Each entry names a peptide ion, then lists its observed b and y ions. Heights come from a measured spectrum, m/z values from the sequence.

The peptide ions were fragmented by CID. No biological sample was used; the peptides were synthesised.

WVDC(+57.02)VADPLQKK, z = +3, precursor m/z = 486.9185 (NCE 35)
(138.108 1) y2 2+
(147.113 13) y1
(202.137 4) y3 2+
(275.208 10) y2
(286.155 75) b2
(307.205 635) y5 2+
(364.719 41) y6 2+
(400.237 36) y7 2+
(401.182 44) b3
(403.266 28) y3
(449.771 28) y8 2+
(516.350 20) y4
(529.787 60) y9 2+
(561.213 41) b4
(587.300 999) y10 2+
(613.403 92) y5
(636.834 495) y11 2+
(656.821 51) b11 2+
(660.281 31) b5
(728.430 39) y6
(731.318 34) b6
(799.467 26) y7
(846.345 50) b7
(898.536 4) y8
(943.398 1) b8
(1056.482 1) b9
(1173.593 1) y10
(1184.541 1) b10

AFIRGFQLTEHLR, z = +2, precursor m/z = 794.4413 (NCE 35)
(219.113 2) b2
(288.203 97) y2
(332.197 101) b3
(410.727 25) b7 2+
(425.262 579) y3
(448.751 38) y7 2+
(467.269 37) b8 2+
(488.298 296) b4
(522.285 40) y8 2+
(545.319 35) b5
(554.305 127) y4
(582.314 51) b10 2+
(628.847 187) y10 2+
(650.844 565) b11 2+
(655.352 232) y5
(685.389 133) y11 2+
(692.388 104) b6
(707.385 275) b12 2+
(768.436 265) y6
(820.446 90) b7
(896.495 198) y7
(933.531 117) b8
(1034.578 102) b9
(1043.563 119) y8
(1100.585 797) y9
(1163.621 999) b10
(1256.686 25) y10
(1300.680 126) b11
(1369.770 40) y11
(1413.764 324) b12

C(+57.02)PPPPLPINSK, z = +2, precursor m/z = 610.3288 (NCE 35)
(234.145 4) y2
(258.091 34) b2
(336.208 1) y6 2+
(348.188 6) y3
(355.143 38) b3
(384.734 24) y7 2+
(433.261 70) y8 2+
(452.196 10) b4
(461.272 8) y4
(481.787 999) y9 2+
(530.313 68) y10 2+
(549.249 15) b5
(558.325 65) y5
(662.333 18) b6
(671.409 7) y6
(759.386 6) b7
(768.461 55) y7
(865.514 69) y8
(872.470 12) b8
(962.567 218) y9
(986.513 7) b9
(1059.620 1) y10
(1073.545 34) b10

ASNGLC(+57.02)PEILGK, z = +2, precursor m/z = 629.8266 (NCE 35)
(204.134 42) y2
(273.119 22) b3
(317.218 183) y3
(330.141 99) b4
(430.302 99) y4
(443.225 163) b5
(465.260 81) y8 2+
(550.792 143) y10 2+
(559.345 88) y5
(594.308 290) y11 2+
(603.255 123) b6
(656.398 540) y6
(700.308 45) b7
(816.428 999) y7
(829.351 51) b8
(929.512 319) y8
(942.435 191) b9
(986.534 284) y9
(1055.519 226) b10
(1100.577 32) y10
(1112.541 140) b11

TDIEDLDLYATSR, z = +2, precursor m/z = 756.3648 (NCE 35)
(217.082 13) b2
(262.151 123) y2
(330.166 96) b3
(363.199 295) y3
(413.209 13) y7 2+
(434.236 749) y4
(459.209 140) b4
(527.264 8) y9 2+
(574.235 188) b5
(591.786 6) y10 2+
(597.299 931) y5
(687.320 381) b6
(710.383 422) y6
(802.346 290) b7
(825.410 999) y7
(915.431 483) b8
(938.494 323) y8
(1053.521 577) y9
(1078.494 493) b9
(1149.531 246) b10
(1182.564 452) y10
(1250.579 130) b11
(1295.648 93) y11
(1337.611 18) b12
(1410.675 2) y12